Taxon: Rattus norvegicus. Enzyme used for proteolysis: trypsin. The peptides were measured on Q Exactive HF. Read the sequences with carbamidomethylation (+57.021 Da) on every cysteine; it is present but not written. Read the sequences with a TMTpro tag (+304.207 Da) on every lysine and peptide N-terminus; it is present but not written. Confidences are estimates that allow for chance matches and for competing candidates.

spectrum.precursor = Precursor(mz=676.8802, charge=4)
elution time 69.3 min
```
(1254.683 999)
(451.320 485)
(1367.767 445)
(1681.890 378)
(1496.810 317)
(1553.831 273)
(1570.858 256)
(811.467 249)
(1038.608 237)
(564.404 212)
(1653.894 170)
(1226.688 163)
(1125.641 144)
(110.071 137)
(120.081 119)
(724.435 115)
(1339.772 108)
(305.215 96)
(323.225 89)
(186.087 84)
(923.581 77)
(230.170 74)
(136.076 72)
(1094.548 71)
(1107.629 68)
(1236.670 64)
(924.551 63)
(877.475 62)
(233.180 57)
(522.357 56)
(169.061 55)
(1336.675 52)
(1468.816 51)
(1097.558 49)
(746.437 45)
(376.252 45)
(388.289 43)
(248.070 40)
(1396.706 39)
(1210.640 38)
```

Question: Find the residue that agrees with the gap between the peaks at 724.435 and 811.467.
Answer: The observed gap, 87.032, agrees with the residue mass of serine (S), 87.032.

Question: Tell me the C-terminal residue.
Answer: Lysine (K)

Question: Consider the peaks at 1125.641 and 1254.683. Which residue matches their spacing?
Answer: The peaks are 129.042 apart, matching glutamate (E) with residue mass 129.043.

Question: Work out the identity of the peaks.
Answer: 186.087 is internal GQ, 248.070 is internal SC, 305.215 is cleaved tag, 376.252 is b1, 451.320 is y1, 564.404 is y2, 724.435 is y3, 811.467 is y4, 923.581 is b3, 924.551 is y5, 1038.608 is b4, 1107.629 is b5-H2O, 1125.641 is b5, 1226.688 is a6, 1236.670 is b6-H2O, 1254.683 is b6, 1339.772 is a7, 1367.767 is b7, 1468.816 is a8, 1496.810 is b8, 1553.831 is b9, 1653.894 is a10, 1681.890 is b10

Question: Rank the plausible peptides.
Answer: AKDDSELEGQVISCLK, probability 99%

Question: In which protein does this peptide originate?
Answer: Golgi apparatus protein 1 (Glg1, Q62638), residues 949 to 964.

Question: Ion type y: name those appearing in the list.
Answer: y1, y2, y3, y4 and y5.

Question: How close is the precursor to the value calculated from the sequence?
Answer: Referenced to the computed m/z of 676.8806, the error is -0.7 ppm.

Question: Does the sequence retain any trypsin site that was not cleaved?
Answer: The chain stayed uncut after K2, which makes 1.